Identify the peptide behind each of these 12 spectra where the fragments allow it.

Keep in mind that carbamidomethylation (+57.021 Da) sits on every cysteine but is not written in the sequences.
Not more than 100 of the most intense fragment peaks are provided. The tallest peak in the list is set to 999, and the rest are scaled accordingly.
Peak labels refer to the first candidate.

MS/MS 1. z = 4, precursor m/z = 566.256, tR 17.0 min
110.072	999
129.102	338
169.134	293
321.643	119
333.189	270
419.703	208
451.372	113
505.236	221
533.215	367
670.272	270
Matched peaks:
ion	m/z
y(3) +ASR	333.189
y(5) +GD	505.236
b(4)	533.215
b(5) +H	670.272
imm. H	110.072
Suggested sequence: RTCDHPVPQHGGPSCAGDASR, 0.60; something unlisted, 0.40

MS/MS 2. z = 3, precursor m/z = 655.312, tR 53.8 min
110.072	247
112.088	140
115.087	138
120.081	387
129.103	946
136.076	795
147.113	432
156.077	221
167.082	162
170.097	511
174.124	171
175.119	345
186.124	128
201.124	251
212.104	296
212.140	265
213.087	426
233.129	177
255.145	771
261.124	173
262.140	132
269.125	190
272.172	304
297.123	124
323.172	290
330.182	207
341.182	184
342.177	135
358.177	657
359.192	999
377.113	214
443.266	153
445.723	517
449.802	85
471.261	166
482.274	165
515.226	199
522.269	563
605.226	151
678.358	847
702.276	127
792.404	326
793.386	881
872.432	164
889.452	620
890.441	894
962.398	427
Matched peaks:
ion	m/z
y(1) +R	175.119
y(2) +P	272.172
y(4) +YS	522.269
y(6) +GV	678.358
y(7) +N	792.404
y(8) +P	889.452
b(5)	605.226
b(6) +P	702.276
b(8) +PY	962.398
y(2)-NH3	255.145
y(3)-NH3	342.177
y(8)-NH3	872.432
a(2)	201.124
internal PNG	269.125
internal PPY	358.177
internal TCD	377.113
internal PPYI	471.261
imm. R-NH3	112.088
imm. Y	136.076
Suggested sequence: EVTCDPPYIPNGVYSPR, 0.99
Share of listed intensity explained: 43%; Backbone bonds with an ion: 9 of 16

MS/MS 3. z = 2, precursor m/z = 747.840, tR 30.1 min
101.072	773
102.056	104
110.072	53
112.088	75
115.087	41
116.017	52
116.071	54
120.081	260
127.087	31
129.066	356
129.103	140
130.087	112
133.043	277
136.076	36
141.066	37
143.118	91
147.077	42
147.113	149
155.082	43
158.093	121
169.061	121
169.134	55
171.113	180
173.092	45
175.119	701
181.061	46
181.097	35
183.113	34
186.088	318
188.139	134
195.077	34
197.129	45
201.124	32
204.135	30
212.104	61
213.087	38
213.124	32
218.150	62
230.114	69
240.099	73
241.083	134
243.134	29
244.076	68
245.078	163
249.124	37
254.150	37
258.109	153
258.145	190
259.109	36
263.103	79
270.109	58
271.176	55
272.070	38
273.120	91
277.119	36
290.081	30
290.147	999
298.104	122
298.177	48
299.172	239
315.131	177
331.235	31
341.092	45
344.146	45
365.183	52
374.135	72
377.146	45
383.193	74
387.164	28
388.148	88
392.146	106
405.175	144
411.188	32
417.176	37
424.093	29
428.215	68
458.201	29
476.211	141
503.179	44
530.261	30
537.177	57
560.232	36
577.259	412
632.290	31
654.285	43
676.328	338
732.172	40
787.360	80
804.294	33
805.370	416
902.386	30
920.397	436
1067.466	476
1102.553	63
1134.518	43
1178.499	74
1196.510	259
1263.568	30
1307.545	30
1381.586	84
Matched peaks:
ion	m/z
y(1) +R	175.119
y(2) +D	290.147
y(3) +D	405.175
y(4) +A	476.211
y(5) +T	577.259
y(6) +V	676.328
y(7) +E	805.370
y(8) +D	920.397
y(9) +F	1067.466
y(10) +E	1196.510
y(12) +GQ	1381.586
b(2) +LG	171.113
b(3) +Q	299.172
b(4) +E	428.215
y(1)-NH3	158.093
y(2)-NH3	273.120
y(3)-H2O	387.164
y(3)-NH3	388.148
y(4)-H2O	458.201
y(5)-NH3	560.232
y(7)-H2O	787.360
y(8)-H2O	902.386
y(10)-H2O	1178.499
y(11)-NH3	1307.545
b(4)-NH3	411.188
a(2)	143.118
a(3)	271.176
internal TA-H2O	155.082
internal TA	173.092
internal VT-H2O	183.113
internal GQ	186.088
internal VT	201.124
internal QE-CO	230.114
internal QE-H2O	240.099
internal DE	245.078
internal EF-CO	249.124
internal QE	258.109
internal EF-H2O	259.109
internal FD	263.103
internal EF	277.119
internal GQE	315.131
internal DEV	344.146
internal EFD-H2O	374.135
internal EFD	392.146
imm. Q	101.072
imm. E	102.056
imm. R-NH3	112.088
imm. F	120.081
Suggested sequence: LGQEFDEVTADDR, 0.99
Share of listed intensity explained: 70%; Backbone bonds with an ion: 12 of 12

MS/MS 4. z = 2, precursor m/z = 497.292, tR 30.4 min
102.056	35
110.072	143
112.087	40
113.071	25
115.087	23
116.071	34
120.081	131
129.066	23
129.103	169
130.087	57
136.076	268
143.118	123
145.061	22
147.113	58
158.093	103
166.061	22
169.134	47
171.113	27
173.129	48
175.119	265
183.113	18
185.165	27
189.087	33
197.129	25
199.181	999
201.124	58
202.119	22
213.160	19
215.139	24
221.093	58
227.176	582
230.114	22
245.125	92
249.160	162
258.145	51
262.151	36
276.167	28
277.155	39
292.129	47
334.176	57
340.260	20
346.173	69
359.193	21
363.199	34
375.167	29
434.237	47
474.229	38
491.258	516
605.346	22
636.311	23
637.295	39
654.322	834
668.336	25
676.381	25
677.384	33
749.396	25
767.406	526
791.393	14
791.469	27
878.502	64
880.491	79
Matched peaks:
ion	m/z
y(1) +R	175.119
y(2) +S	262.151
y(5) +AAS	491.258
y(6) +Y	654.322
y(7) +I	767.406
y(8) +L	880.491
b(2) +LL	227.176
b(3) +I	340.260
y(1)-NH3	158.093
y(2)-NH3	245.125
y(5)-NH3	474.229
y(6)-H2O	636.311
y(6)-NH3	637.295
y(7)-H2O	749.396
a(2)	199.181
internal AAS	230.114
internal IY-CO	249.160
internal IY	277.155
imm. R-NH3	112.087
imm. Y	136.076
Suggested sequence: LLIYAASSR, 0.99
Share of listed intensity explained: 72%; Backbone bonds with an ion: 6 of 8

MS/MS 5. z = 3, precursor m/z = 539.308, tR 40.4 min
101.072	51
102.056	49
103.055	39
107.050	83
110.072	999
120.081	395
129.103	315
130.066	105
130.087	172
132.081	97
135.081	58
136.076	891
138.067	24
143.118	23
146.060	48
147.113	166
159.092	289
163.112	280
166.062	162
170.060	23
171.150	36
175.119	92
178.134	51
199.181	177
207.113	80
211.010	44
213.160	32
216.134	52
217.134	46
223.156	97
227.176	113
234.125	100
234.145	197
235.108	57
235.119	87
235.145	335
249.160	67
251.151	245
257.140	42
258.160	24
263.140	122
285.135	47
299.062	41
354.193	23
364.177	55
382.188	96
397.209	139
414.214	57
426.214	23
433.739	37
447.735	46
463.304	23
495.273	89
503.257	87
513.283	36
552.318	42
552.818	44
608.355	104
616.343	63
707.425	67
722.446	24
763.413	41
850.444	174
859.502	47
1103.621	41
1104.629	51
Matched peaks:
ion	m/z
y(1) +K	147.113
y(2) +S	234.145
y(3) +Y	397.209
y(6) +LLV	722.446
y(7) +H	859.502
y(9) +PF	1103.621
y(9)^2	552.318
b(2) +VY	263.140
b(4) +IH	513.283
b(7)^2 +PFH	447.735
y(1)-H2O	129.103
y(1)-NH3	130.087
y(2)-H2O	216.134
b(4)-H2O	495.273
a(2)	235.145
internal LL-CO	199.181
internal LV	213.160
internal IH-CO	223.156
internal LL	227.176
internal HP	235.119
internal IH	251.151
internal FH-CO	257.140
internal FH	285.135
internal HPF	382.188
internal YIH	414.214
internal HLLV	463.304
internal PFHLL	608.355
internal PFHLLV	707.425
imm. H	110.072
imm. F	120.081
imm. Y	136.076
y(9)^2 iso1	552.818
y(9) iso1	1104.629
Suggested sequence: VYIHPFHLLVYSK, 0.99
Share of listed intensity explained: 69%; Backbone bonds with an ion: 7 of 12

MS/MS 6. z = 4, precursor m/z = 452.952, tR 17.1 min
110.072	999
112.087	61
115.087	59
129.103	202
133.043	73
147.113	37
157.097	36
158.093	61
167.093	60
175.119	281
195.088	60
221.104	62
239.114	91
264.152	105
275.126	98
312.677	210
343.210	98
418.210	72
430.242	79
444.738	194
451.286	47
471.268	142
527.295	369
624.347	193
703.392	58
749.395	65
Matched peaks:
ion	m/z
y(1) +R	175.119
y(3) +PA	343.210
y(4) +S	430.242
y(5) +P	527.295
y(5)^2	264.152
y(6) +P	624.347
y(6)^2	312.677
b(2) +TH	239.114
y(1)-NH3	158.093
b(2)-H2O	221.104
internal HH	275.126
imm. H	110.072
imm. R-NH3	112.087
imm. C(cam)	133.043
Suggested sequence: THHHSCCQHPPSPAR, 0.90
Share of listed intensity explained: 73%; Backbone bonds with an ion: 6 of 14

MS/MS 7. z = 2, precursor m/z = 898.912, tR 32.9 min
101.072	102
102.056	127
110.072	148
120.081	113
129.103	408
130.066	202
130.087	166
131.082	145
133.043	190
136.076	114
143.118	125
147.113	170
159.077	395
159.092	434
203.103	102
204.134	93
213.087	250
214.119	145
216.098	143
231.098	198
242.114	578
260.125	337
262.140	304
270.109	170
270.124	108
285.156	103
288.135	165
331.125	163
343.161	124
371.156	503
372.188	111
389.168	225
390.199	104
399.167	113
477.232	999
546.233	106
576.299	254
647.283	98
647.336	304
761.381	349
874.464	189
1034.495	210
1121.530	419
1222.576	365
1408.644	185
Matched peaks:
ion	m/z
y(1) +K	147.113
y(2) +D	262.140
y(3) +Q	390.199
y(4) +S	477.232
y(5) +V	576.299
y(6) +A	647.336
y(7) +N	761.381
y(8) +I	874.464
y(9) +C	1034.495
y(10) +S	1121.530
y(11) +T	1222.576
y(12) +W	1408.644
b(2) +TG	159.077
b(3) +T	260.125
b(4) +E	389.168
y(1)-H2O	129.103
y(1)-NH3	130.087
y(3)-H2O	372.188
b(3)-H2O	242.114
b(4)-H2O	371.156
a(2)	131.082
internal TE-CO	203.103
internal TE-H2O	213.087
internal SQ	216.098
internal TE	231.098
internal WT-H2O	270.124
internal NAV	285.156
internal WT	288.135
internal SQD	331.125
imm. Q	101.072
imm. E	102.056
imm. C(cam)	133.043
imm. W	159.092
Suggested sequence: TGTEWTSCINAVSQDK, 0.99
Share of listed intensity explained: 85%; Backbone bonds with an ion: 14 of 15

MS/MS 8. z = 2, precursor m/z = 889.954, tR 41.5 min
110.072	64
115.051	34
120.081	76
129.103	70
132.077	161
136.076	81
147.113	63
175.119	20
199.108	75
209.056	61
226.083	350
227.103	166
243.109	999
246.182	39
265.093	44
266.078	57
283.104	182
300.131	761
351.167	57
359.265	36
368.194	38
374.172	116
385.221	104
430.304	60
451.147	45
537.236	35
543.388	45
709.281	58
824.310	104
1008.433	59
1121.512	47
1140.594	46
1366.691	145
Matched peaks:
ion	m/z
y(1) +K	147.113
y(2) +V	246.182
y(3) +L	359.265
y(4) +A	430.304
y(5) +I	543.388
y(10)	1140.594
y(12) +PE	1366.691
b(2) +NQ	243.109
b(3) +G	300.131
y(1)-H2O	129.103
b(2)-NH3	226.083
b(3)-NH3	283.104
internal PE-CO	199.108
internal PE	227.103
internal PEF	374.172
internal YGDD	451.147
internal PEFY	537.236
internal PEFYGD	709.281
imm. F	120.081
imm. Y	136.076
Suggested sequence: NQGIPEFYGDDIALVK, 0.99
Share of listed intensity explained: 80%; Backbone bonds with an ion: 9 of 15

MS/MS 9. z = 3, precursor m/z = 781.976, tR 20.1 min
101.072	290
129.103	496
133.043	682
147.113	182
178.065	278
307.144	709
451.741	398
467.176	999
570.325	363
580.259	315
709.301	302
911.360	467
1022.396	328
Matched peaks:
ion	m/z
y(1) +K	147.113
y(2) +C	307.144
y(3) +C	467.176
y(4) +L	580.259
y(5) +E	709.301
y(7) +SD	911.360
y(1)-H2O	129.103
y(8)-NH3	1022.396
imm. Q	101.072
imm. C(cam)	133.043
Suggested sequence: KNACNGVNDCGDQSDELCCK, 0.90
Share of listed intensity explained: 82%; Backbone bonds with an ion: 6 of 19

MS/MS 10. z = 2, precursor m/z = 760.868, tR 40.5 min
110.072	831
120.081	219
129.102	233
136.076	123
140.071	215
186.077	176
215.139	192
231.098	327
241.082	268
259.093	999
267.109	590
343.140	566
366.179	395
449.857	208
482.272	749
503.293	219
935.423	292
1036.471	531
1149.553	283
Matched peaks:
ion	m/z
y(4)	503.293
y(8)	935.423
y(9) +T	1036.471
y(10) +L	1149.553
b(2) +EE	259.093
y(1)-H2O	129.102
y(6)-H2O^2	366.179
b(2)-H2O	241.082
a(2)	231.098
internal LT	215.139
Suggested sequence: EEILTADMDAERK, 0.90
Share of listed intensity explained: 50%; Backbone bonds with an ion: 5 of 12

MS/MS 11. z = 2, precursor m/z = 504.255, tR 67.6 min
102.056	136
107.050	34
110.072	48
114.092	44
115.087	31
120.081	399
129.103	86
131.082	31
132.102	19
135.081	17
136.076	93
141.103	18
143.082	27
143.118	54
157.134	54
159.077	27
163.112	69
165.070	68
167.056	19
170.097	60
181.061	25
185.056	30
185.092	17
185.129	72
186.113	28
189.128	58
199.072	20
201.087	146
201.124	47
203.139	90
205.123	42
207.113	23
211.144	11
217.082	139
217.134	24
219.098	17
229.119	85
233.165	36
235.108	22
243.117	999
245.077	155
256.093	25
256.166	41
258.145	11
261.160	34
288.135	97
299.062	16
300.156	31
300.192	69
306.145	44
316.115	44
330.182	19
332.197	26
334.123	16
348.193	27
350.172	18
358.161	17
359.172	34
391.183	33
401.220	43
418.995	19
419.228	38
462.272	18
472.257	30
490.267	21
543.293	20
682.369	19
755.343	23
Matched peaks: no ion series assigned
Suggested sequence: not identified

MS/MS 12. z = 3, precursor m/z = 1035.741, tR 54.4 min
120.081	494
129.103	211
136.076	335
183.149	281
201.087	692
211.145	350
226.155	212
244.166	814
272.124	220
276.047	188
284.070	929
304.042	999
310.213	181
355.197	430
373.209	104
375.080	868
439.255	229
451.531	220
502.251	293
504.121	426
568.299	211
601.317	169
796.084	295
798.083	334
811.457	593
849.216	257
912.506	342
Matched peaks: no ion series assigned
Suggested sequence: no confident match

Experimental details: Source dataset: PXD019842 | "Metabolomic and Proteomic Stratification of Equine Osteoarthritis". The origin of the sample is Equus caballus. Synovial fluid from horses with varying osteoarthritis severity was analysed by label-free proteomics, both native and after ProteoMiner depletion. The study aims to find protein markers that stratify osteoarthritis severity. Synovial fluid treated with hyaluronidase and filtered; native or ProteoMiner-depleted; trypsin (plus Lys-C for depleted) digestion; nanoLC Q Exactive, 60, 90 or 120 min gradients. Cleavage enzyme: trypsin. Recorded on Q Exactive.